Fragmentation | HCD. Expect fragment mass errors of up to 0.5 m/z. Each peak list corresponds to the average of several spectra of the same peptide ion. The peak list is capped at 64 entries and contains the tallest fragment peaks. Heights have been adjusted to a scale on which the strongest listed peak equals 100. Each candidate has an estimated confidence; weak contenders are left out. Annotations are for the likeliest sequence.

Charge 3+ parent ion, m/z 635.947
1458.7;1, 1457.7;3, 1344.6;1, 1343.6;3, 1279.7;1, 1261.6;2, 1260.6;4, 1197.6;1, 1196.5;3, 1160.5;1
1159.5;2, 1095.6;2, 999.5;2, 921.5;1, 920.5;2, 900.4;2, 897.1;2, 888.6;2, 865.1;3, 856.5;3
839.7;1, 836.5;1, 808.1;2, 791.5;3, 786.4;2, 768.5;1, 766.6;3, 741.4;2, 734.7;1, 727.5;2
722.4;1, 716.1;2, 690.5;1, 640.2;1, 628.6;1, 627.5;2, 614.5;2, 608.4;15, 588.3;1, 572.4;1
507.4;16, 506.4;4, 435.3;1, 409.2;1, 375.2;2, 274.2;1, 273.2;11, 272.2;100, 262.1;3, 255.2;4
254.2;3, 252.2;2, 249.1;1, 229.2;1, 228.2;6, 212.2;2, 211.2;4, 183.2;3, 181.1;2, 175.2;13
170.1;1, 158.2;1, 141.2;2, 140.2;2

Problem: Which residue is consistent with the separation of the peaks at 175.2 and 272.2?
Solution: A gap of 97.0 fits proline (P), residue mass 97.1.

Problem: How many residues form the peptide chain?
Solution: Residues: 16.

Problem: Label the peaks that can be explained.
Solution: 272.2 -> y2 | 608.4 -> a5 or b10(2+) | 175.2 -> y1 | 228.2 -> b2 | 255.2 -> y2-17 | 211.2 -> b2-17 | 791.5 -> y7 | 766.6 -> y13(2+) | 254.2 -> y2-18 | 716.1 -> y12(2+)

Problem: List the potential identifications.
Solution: {"INM(ox)TC(cam)VNHETGM(ox)VDPR": "very strong, 99%"}

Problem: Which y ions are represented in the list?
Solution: y1, y2, y7, y12 and y13.